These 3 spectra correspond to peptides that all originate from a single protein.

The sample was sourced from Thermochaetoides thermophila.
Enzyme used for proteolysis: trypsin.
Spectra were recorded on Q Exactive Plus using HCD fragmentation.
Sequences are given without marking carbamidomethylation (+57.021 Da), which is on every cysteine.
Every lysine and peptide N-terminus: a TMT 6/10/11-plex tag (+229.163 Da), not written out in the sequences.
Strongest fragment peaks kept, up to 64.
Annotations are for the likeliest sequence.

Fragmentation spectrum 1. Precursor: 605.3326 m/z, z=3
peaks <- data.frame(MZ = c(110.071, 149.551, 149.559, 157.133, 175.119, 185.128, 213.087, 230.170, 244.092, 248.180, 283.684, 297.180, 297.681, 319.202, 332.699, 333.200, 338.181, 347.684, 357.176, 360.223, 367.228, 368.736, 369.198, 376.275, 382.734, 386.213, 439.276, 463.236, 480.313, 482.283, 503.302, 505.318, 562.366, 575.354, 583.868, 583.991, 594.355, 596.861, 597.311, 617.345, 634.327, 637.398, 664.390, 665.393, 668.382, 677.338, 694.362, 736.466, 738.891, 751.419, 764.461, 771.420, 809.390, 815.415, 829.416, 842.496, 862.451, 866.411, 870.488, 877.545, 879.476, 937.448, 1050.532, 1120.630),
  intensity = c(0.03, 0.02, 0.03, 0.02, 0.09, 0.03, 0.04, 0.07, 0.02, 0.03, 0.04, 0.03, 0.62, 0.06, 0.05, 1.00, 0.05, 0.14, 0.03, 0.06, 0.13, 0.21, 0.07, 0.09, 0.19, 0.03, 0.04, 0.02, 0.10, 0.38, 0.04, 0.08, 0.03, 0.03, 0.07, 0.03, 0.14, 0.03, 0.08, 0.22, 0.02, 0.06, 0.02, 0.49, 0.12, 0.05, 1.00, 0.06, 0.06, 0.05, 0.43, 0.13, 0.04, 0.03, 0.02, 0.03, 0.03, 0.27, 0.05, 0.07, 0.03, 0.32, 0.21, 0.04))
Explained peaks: 110.071 -> imm. H | 157.133 -> internal-LA-CO | 175.119 -> y1 | 185.128 -> internal-LA | 213.087 -> internal-DP | 230.170 -> cleaved tag | 244.092 -> internal-AGD | 297.681 -> b3++ | 333.200 -> b4++ | 347.684 -> y6++ | 357.176 -> internal-LAGD | 367.228 -> b1 | 369.198 -> y3 | 382.734 -> b5++ | 439.276 -> b6++ | 480.313 -> b2 | 482.283 -> y4 | 503.302 -> b8++ | 594.355 -> b3 | 597.311 -> y5 | 637.398 -> a4 | 665.393 -> b4 | 677.338 -> y6-NH3 | 694.362 -> y6 | 736.466 -> a5 | 764.461 -> b5 | 809.390 -> y7 | 866.411 -> y8 | 877.545 -> b6 | 937.448 -> y9 | 1050.532 -> y10 | 1120.630 -> b9
Suggested sequence: HINAVLAGDPDIGHR
Reliability: 99%

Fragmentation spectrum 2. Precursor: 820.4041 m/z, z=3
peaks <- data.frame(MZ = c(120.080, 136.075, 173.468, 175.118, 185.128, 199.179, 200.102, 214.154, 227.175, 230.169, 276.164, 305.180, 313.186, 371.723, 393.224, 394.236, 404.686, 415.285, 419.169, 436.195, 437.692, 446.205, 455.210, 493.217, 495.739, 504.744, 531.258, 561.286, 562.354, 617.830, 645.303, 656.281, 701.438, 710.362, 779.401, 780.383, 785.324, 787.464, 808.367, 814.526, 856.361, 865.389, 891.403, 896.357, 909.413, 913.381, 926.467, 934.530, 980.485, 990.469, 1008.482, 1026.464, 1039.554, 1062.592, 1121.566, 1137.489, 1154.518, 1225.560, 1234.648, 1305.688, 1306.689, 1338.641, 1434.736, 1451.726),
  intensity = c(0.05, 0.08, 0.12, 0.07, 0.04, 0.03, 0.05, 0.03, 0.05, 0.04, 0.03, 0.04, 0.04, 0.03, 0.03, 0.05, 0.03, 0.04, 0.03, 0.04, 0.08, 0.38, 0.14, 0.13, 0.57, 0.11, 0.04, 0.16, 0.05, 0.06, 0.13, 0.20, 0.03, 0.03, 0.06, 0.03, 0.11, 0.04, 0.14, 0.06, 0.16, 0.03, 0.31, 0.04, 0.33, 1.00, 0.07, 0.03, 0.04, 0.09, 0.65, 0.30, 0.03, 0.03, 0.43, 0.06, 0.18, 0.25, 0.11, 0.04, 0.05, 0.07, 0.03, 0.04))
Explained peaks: 136.075 -> imm. Y | 175.118 -> y1 | 185.128 -> internal-LA | 199.179 -> internal-LL-CO | 200.102 -> internal-AQ | 227.175 -> internal-LL | 230.169 -> cleaved tag | 276.164 -> y2 | 313.186 -> internal-LAQ | 419.169 -> y3-NH3 | 436.195 -> y3 | 493.217 -> y4 | 531.258 -> b3 | 645.303 -> b4 | 656.281 -> y5 | 785.324 -> y6 | 808.367 -> b5 | 856.361 -> y7 | 891.403 -> b6-H2O | 896.357 -> y8-NH3 | 909.413 -> b6 | 913.381 -> y8 | 980.485 -> a7 | 990.469 -> b7-H2O | 1008.482 -> b7 | 1026.464 -> y9 | 1121.566 -> b8 | 1137.489 -> y10-NH3 | 1154.518 -> y10 | 1225.560 -> y11 | 1234.648 -> b9 | 1305.688 -> b10 | 1306.689 -> b10 isotope | 1338.641 -> y12 | 1451.726 -> y13
Suggested sequence: DGENYTVLLAQIGAEYGCTR
Reliability: 99%

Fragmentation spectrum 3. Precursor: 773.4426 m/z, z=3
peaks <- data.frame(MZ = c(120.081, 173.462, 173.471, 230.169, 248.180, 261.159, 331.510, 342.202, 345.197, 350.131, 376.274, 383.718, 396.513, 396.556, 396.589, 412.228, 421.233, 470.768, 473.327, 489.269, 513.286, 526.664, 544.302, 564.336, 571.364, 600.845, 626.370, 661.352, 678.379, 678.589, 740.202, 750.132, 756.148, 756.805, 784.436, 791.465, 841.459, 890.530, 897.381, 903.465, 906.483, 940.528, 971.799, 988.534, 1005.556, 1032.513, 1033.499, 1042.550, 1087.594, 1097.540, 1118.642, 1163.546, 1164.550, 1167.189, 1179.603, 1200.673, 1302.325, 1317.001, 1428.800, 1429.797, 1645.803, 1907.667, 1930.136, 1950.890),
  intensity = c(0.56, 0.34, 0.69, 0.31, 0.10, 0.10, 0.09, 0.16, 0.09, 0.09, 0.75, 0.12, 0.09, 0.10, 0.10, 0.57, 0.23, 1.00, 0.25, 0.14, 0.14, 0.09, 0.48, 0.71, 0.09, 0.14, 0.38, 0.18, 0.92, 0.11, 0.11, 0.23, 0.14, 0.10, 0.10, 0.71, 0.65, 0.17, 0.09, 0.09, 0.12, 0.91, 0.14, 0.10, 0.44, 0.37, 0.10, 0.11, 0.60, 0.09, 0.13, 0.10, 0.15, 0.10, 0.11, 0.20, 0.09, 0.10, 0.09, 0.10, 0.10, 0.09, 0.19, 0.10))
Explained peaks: 120.081 -> imm. F | 230.169 -> cleaved tag | 261.159 -> internal-FL | 342.202 -> internal-LLD | 345.197 -> b1 | 376.274 -> y1 | 489.269 -> internal-FLLD | 513.286 -> b3 | 564.336 -> y3 | 626.370 -> b4 | 661.352 -> y4-NH3 | 678.379 -> y4 | 784.436 -> b6 | 791.465 -> y5 | 841.459 -> b7 | 890.530 -> y6 | 940.528 -> b8 | 988.534 -> y7-NH3 | 1005.556 -> y7 | 1087.594 -> b9 | 1118.642 -> y8 | 1200.673 -> b10 | 1428.800 -> b12 | 1429.797 -> b12 isotope
Suggested sequence: DPAIGTGVFLLDVLNGMK
Reliability: 99%

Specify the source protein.
Fimbrin (CTHT_0045270, G0S9B9, Chaetomium thermophilum).

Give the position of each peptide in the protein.
HINAVLAGDPDIGHR (148-162), DGENYTVLLAQIGAEYGCTR (320-339), DPAIGTGVFLLDVLNGMK (566-583).

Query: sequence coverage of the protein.
8% coverage, from 53 of 651 residues.